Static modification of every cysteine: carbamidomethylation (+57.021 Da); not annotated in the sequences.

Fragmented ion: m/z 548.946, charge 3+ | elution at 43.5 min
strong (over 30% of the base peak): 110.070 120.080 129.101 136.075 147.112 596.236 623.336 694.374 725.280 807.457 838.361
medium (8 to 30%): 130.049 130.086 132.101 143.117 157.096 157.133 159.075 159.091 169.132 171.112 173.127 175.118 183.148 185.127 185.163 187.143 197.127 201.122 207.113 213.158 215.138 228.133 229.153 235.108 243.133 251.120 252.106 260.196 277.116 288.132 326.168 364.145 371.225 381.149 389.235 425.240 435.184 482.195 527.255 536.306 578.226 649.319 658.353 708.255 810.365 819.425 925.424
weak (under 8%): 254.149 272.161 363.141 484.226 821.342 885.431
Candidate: NHETNELLASFELK
Match probability: 99%
PTMs: none | Chemical formula: C72H113N19O25 | Monoisotopic mass: 1643.8155 Da | Share of listed intensity explained: 68% | Neutral mass: 1643.816 Da | Order taken from the database: N1-H2
Fragment matches: 110.070 [imm H]; 120.080 [imm F]; 129.101 [y1-H2O]; 130.086 [y1-NH3]; 147.112 [y1]; 157.133 [internal LA-CO]; 159.075 [internal AS]; 185.127 [internal LA]; 207.113 [internal SF-CO]; 215.138 [internal EL-CO]; 235.108 [internal SF]; 243.133 [internal EL]; 252.106 [b2]; 260.196 [y2]; 277.116 [internal FE]; 363.141 [b6^2+]; 364.145 [internal SFE]; 371.225 [y3-H2O]; 381.149 [b3]; 389.235 [y3]; 435.184 [internal ASFE]; 482.195 [b4]; 536.306 [y4]; 578.226 [b5-H2O]; 596.236 [b5]; 623.336 [y5]; 694.374 [y6]; 708.255 [b6-NH3]; 725.280 [b6]; 807.457 [y7]; 810.365 [a7]; 821.342 [b7-NH3]; 838.361 [b7]

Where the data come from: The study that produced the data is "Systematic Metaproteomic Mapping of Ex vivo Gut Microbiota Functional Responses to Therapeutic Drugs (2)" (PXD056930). Conditions of this sample: organism: human gut metagenome; material: feces (ex vivo cultured gut microbiota). The digest was prepared with trypsin. How were the spectra acquired? On Orbitrap Exploris 480, using HCD.